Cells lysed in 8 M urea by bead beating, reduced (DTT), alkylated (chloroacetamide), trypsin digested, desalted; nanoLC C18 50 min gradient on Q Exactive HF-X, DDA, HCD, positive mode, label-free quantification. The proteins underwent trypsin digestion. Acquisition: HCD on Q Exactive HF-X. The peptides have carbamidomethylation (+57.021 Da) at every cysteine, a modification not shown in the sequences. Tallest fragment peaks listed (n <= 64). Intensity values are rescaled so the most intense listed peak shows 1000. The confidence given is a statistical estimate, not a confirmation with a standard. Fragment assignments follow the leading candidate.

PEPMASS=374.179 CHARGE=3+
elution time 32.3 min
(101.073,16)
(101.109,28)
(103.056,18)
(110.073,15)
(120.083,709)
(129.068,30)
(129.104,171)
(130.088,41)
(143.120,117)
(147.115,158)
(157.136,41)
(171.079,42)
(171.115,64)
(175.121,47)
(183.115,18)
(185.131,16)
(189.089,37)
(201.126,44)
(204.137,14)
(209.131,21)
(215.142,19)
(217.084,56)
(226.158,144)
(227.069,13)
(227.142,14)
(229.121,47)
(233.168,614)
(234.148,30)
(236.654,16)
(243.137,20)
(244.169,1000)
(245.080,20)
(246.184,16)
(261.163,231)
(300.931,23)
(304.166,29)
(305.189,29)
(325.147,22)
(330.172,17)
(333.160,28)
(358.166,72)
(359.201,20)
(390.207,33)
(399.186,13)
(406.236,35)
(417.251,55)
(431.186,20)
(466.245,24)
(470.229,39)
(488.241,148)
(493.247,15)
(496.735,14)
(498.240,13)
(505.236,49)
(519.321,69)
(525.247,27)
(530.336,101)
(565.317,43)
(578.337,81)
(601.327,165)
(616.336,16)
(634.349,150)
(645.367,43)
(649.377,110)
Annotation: 147.115 is y1 +K, 204.137 is y2 +G, 498.240 is y4 +FM[+15.9949], 496.735 is y8++, 525.247 is y9++ +G, 129.068 is b2 +AG, 129.104 is y1-H2O, 130.088 is y1-NH3, 431.186 is y7-H2O++, 493.247 is y9-CH4SO++, 101.073 is a2, 101.109 is K immonium, 110.073 is H immonium, 120.083 is F immonium
Candidate peptides:
* AGLEDHFM[+15.9949]GK	0.99
Monoisotopic mass: 1119.5019 Da | Explained intensity: 24% | Bonds covered: 5 of 9 | Residues whose order the peaks leave open: L3-H6, F7-M8